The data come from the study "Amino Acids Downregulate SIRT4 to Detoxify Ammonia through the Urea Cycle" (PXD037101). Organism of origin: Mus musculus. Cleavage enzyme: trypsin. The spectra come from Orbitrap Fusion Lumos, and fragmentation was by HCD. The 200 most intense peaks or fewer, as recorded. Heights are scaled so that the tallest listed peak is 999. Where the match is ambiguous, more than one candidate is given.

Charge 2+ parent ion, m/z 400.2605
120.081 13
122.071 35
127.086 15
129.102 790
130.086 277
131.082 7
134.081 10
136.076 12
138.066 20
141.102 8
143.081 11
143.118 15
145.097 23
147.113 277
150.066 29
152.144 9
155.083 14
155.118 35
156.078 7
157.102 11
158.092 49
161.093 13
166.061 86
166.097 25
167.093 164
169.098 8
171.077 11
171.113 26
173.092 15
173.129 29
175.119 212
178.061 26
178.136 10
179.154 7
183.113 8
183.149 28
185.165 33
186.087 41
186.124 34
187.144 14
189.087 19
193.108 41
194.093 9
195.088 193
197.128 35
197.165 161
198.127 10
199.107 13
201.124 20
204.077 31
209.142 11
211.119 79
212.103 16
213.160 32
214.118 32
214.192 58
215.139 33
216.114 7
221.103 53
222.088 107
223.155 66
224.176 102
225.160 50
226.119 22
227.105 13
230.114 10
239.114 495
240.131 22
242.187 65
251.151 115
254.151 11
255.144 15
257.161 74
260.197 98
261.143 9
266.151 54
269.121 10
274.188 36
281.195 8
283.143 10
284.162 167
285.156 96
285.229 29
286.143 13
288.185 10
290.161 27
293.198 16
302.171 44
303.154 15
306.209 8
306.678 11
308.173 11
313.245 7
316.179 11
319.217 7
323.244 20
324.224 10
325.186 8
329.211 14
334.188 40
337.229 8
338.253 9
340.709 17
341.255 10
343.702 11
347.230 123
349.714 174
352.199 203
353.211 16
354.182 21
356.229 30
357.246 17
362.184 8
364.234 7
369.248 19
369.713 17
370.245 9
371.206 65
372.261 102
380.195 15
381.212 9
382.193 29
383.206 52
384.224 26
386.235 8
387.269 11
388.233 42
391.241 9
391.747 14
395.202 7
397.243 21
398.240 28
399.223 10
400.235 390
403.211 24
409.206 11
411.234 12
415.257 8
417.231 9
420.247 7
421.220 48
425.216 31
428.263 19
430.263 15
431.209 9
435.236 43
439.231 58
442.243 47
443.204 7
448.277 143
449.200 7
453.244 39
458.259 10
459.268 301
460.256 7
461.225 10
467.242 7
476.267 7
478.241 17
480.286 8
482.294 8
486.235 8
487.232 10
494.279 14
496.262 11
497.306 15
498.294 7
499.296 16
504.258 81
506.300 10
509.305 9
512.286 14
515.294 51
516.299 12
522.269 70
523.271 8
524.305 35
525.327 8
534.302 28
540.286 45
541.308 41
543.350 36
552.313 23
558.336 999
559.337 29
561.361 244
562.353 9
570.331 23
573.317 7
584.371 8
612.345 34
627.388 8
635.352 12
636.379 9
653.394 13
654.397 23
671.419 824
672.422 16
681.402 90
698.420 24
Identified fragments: y1 +R 175.119 | y2 +V 274.188 | y3 +N 388.233 | y4 +A 459.268 | y5 +V 558.336 | y6 +L 671.419 | b2 +KL 242.187 | b3 +V 341.255 | y1-NH3 158.092 | y2-NH3 257.161 | y3-NH3 371.206 | y4-NH3 442.243 | y5-NH3 541.308 | y6-NH3 654.397 | b2-H2O 224.176 | b2-NH3 225.160 | b3-H2O 323.244 | b5-NH3 509.305 | a2 214.192 | prec-NH3²⁺ 391.747 | internal VAN 285.156 | internal VANV 384.224 | internal LVAN 398.240 | y5 M+1 559.337 | y6 M+1 672.422
Rank 1: KLVANVR 0.99
Modifications: none
Chemical formula: C35H66N12O9
Calculated mass: 798.5076 Da
Mass error: -1.4 ppm
Protein: Long-chain fatty acid transport protein 5 (Slc27a5, Q4LDG0)
Taxon: Mus musculus
Measured neutral mass: 798.506 Da
Order not fixed by the main ion series: none
Looks chimeric with: THLTSLK, 2+, precursor 400.24. Ions: y1 147.113 | b2 239.114 | y2 260.197 | y3 347.230 | b3 352.199 | y4 448.277 | b4 453.244 | y5 561.361 | y6 698.420